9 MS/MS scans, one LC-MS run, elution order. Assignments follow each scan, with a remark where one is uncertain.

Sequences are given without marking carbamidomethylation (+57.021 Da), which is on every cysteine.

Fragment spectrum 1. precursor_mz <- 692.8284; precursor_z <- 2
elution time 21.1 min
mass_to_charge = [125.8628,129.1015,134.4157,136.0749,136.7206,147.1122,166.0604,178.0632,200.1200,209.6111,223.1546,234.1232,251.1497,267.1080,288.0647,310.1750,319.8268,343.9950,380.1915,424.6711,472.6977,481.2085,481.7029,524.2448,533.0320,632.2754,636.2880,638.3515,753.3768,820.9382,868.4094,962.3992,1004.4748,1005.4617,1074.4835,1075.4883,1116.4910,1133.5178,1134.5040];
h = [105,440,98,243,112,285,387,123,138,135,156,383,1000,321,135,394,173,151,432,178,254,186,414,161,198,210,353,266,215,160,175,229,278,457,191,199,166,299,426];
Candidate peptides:
1. IHEHDN(deam)TNLYK | fairly high
2. IHEHDNTN(deam)LYK | very low
Intensity explained: 65%
Bond coverage: 9 of 10
Source protein: Transcription termination/antitermination protein NusA (nusA, A5FJF8)
Position in protein: 121-131
Residues the ladder does not order: T7-N8
Ions assigned, assuming the first:
ion	m/z
y1	147.11
y2	310.18
y5	638.35
y6	753.38
y7	868.41
y8	1005.46
y9	1134.50
y10^2	636.29
b2	251.15
b3	380.19
b5	632.28
b8	962.40
b8^2	481.70
b9	1075.49
y1-H2O	129.10
y9-H2O	1116.49
b8-H2O^2	472.70
a2	223.15
int(HE)	267.11
imm Y	136.07

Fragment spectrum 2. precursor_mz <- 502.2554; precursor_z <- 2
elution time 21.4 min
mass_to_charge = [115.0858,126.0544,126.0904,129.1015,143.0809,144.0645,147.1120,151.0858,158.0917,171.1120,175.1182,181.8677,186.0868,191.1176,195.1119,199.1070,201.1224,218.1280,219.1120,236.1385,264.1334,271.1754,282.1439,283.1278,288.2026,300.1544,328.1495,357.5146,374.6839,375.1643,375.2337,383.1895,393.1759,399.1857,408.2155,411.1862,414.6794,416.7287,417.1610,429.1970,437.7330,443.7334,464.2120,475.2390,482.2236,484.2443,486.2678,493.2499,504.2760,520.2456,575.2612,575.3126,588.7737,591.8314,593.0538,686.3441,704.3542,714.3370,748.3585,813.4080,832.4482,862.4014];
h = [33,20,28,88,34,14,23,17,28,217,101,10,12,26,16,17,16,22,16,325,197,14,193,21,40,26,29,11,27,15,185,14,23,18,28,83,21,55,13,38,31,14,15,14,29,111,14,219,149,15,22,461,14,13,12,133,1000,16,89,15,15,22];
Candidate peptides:
1. (ac)-EKEAESLR | fairly high
Intensity explained: 63%
Bond coverage: 7 of 7
Source protein: Band 7 protein (Fjoh_0860, A5FLN0)
Position in protein: 296-303
Residues the ladder does not order: none
Ions assigned:
ion	m/z
y1	175.12
y2	288.20
y3	375.23
y4	504.28
y5	575.31
y6	704.35
y7	832.45
y7^2	416.73
b2	300.15
b3	429.20
y1-NH3	158.09
y2-NH3	271.18
y4-H2O	486.27
y6-H2O	686.34
y7-NH3^2	408.22
b2-H2O	282.14
b2-NH3	283.13
b3-H2O	411.19
b4-H2O	482.22
a1	144.06
parent-H2O^2	493.25
int(SL)	201.12
int(EAES)	417.16

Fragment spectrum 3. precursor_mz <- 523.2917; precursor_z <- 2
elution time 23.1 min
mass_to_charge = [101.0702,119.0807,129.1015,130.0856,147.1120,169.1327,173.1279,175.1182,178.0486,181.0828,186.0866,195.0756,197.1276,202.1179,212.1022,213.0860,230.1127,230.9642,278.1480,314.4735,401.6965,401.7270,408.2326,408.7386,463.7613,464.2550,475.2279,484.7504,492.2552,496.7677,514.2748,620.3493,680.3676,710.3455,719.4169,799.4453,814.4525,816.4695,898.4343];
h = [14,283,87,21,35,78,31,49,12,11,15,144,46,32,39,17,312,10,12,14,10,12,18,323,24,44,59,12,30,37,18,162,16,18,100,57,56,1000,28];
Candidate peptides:
1. TQPVKW(diox)VR | fairly high
Intensity explained: 72%
Bond coverage: 5 of 7
Source protein: Cytochrome c, class I (Fjoh_1634, A5FJF1)
Position in protein: 342-349
Residues the ladder does not order: T1-Q2, W6-V7
Ions assigned:
ion	m/z
y1	175.12
y3	492.26
y4	620.35
y5	719.42
y6	816.47
y6^2	408.74
b2	230.11
y3-NH3	475.23
y6-NH3	799.45
y7-NH3^2	464.26
b2-H2O	212.10
b2-NH3	213.09
a2	202.12
int(PV-CO)	169.13
int(PV)	197.13
imm Q	101.07

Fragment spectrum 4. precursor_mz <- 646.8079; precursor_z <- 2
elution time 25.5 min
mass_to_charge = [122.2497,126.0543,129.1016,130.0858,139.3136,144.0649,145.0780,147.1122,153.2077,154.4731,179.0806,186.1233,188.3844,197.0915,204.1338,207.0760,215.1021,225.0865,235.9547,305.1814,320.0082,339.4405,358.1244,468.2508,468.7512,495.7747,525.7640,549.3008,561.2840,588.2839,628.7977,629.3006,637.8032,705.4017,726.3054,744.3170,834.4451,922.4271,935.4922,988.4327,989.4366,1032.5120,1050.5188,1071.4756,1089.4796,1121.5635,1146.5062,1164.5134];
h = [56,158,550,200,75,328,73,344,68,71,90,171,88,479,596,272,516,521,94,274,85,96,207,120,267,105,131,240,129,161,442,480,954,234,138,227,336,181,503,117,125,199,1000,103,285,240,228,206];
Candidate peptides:
1. (ac)-EADTERPFTGK | medium
Ions assigned:
ion	m/z
y1	147.11
y2	204.13
y3	305.18
y5	549.30
y6	705.40
y7	834.45
y8	935.49
y8^2	468.25
y9	1050.52
y9^2	525.76
y10	1121.56
y10^2	561.28
b3	358.12
b6	744.32
b8	988.43
b9	1089.48
b10	1146.51
y1-H2O	129.10
y1-NH3	130.09
y2-H2O	186.12
y9-H2O	1032.51
b2-H2O	225.09
b6-H2O	726.31
b9-H2O	1071.48
a1	144.06
a2	215.10
parent-H2O^2	637.80
b8 13C	989.44

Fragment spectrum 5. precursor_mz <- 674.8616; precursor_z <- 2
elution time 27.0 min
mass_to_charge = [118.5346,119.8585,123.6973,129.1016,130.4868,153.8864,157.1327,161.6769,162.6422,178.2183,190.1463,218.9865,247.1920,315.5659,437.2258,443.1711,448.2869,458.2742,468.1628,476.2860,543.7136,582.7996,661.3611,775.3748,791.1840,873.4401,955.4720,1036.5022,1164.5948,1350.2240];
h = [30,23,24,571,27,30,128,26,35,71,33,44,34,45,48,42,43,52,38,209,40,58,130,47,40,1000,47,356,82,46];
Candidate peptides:
1. AIKYPDANSTLR | fairly high
Intensity explained: 62%
Bond coverage: 5 of 11
Source protein: Dipeptidyl-peptidase (Fjoh_0416, A5FMW8)
Position in protein: 559-570
Residues the ladder does not order: A1-I2, P5-D6, A7-N8, S9-R12
Ions assigned:
ion	m/z
y6	661.36
y9	1036.50
y10	1164.59
y10^2	582.80
b4	476.29
b8	873.44
b8^2	437.23
b4-H2O	458.27
a2	157.13
a4	448.29

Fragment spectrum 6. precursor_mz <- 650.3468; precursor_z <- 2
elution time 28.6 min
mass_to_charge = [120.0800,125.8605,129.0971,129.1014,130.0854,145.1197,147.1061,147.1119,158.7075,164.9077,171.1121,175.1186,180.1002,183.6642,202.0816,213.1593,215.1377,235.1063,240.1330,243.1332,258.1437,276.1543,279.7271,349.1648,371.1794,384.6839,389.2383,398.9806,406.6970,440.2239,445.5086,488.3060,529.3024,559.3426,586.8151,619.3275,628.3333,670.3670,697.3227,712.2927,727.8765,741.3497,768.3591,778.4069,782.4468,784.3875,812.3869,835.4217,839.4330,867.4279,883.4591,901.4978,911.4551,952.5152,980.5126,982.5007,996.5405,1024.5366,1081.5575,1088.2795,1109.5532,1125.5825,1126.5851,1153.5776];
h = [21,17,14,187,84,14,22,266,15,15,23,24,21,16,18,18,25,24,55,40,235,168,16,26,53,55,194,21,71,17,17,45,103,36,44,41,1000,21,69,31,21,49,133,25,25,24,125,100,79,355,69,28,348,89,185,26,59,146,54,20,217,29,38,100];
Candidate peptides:
1. (+26)-TDRVNEAVLEK | medium
Ions assigned:
ion	m/z
y1	147.11
y2	276.15
y3	389.24
y4	488.31
y5	559.34
y8	901.50
y9^2	529.30
y10^2	586.82
b6	741.35
b6^2	371.18
b7	812.39
b7^2	406.70
b8	911.46
b9	1024.54
b10	1153.58
y1-H2O	129.10
y1-NH3	130.09
y2-H2O	258.14
a7	784.39
a8	883.46
a9	996.54
a10	1125.58
a10 13C	1126.59

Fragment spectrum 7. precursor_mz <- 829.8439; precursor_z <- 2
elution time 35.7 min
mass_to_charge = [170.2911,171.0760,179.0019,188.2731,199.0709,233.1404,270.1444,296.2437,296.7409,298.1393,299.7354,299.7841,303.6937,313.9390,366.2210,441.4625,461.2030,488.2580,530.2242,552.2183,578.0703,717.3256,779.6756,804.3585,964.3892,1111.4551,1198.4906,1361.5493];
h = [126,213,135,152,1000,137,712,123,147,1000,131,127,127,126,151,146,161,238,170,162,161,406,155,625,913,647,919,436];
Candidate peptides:
1. (+26)-DGVYSFCSGGDQNAR | fairly high
Intensity explained: 78%
Bond coverage: 8 of 14
Source protein: 1,4-dihydroxy-2-naphthoyl-CoA synthase (menB, A5FG70)
Position in protein: 69-83
Residues the ladder does not order: D1-G2, G9-D11, Q12-R15
Ions assigned:
ion	m/z
y4	488.26
y7	717.33
y8	804.36
y9	964.39
y10	1111.46
y11	1198.49
y12	1361.55
b2	199.07
b3	298.14
b4	461.20
b5-H2O	530.22
a2	171.08
a3	270.14

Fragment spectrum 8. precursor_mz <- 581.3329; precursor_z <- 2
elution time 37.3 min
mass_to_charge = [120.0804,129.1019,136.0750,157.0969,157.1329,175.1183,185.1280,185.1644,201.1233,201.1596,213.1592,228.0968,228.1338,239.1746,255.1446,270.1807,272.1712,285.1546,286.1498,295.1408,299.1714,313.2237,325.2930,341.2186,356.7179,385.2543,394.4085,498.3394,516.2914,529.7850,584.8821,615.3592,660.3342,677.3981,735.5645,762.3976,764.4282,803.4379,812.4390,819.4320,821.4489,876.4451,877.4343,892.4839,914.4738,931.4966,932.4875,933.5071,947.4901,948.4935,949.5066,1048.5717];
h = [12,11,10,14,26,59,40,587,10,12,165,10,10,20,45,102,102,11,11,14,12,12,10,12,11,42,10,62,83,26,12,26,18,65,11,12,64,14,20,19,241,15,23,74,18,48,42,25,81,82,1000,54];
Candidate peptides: no confident match

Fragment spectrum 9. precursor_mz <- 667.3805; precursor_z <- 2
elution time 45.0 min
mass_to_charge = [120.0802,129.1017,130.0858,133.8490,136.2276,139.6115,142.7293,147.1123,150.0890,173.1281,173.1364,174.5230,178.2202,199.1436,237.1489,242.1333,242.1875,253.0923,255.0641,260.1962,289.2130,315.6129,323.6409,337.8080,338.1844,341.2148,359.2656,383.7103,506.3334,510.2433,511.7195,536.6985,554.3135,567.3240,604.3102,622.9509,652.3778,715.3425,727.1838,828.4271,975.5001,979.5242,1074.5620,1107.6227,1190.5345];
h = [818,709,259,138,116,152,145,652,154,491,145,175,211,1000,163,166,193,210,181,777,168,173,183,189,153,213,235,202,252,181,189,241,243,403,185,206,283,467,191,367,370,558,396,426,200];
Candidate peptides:
1. (+26)-SIKDNMLFVLK | medium
Ions assigned:
ion	m/z
y1	147.11
y2	260.20
y3	359.27
y4	506.33
y8	979.52
y9	1107.62
y9^2	554.31
b6	715.34
b7	828.43
b8	975.50
b9	1074.56
y1-H2O	129.10
y1-NH3	130.09
y2-H2O	242.19
a2	199.14
imm F	120.08

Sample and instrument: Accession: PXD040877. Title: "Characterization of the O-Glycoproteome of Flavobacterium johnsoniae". Organism: Flavobacterium johnsoniae UW101. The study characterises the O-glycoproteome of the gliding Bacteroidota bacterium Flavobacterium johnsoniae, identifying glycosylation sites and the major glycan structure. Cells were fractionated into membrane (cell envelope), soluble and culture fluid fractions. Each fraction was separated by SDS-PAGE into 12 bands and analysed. The protease used was trypsin. Instrument for these spectra: Orbitrap Fusion Lumos.